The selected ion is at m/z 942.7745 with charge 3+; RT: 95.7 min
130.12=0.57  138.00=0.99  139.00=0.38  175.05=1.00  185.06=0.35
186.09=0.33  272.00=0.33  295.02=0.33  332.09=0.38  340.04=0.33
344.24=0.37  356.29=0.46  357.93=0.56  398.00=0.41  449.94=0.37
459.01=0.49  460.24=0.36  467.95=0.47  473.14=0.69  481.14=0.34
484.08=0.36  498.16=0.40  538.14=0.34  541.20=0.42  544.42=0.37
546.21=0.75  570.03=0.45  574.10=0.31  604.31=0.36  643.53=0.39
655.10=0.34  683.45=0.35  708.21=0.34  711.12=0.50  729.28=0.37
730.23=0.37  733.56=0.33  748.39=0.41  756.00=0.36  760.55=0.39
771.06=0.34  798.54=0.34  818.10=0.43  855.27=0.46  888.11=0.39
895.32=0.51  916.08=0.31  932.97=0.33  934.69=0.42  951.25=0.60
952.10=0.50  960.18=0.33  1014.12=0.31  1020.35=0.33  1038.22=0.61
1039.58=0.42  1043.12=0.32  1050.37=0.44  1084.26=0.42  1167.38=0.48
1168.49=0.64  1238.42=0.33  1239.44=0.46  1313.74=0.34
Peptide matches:
  ETIEDLPGKM[+15.9949]DTELAESGSNFSVGQR	fairly high, 90%
Formula: C117H188N32O47S
Calculated monoisotopic mass: 2825.3025 Da
Error: -0.3 ppm
Share of listed intensity explained: 21%
Cleavages seen: 9 of 25
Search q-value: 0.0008
From protein: ATP-binding cassette sub-family C member 4 (ABCC4, O15439)
Residues: 1157-1182
Protein's organism: Homo sapiens
Observed mass: 2825.302 Da
Annotation: 175.05 [y1], 459.01 [y4], 473.14 [b4], 546.21 [y5], 855.27 [b8], 895.32 [b16^2], 951.25 [y9], 1038.22 [y10], 1167.38 [y11], 1238.42 [y12]

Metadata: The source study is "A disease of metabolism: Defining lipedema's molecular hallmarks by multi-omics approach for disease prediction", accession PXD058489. The sample under study is from Homo sapiens. The sample: run type: fraction series; material: subcutaneous adipose tissue; fraction: gel slice 1. Cleaved with trypsin. Instrument for these spectra: Orbitrap Fusion Lumos. Expect fragment mass errors of up to 0.5 m/z.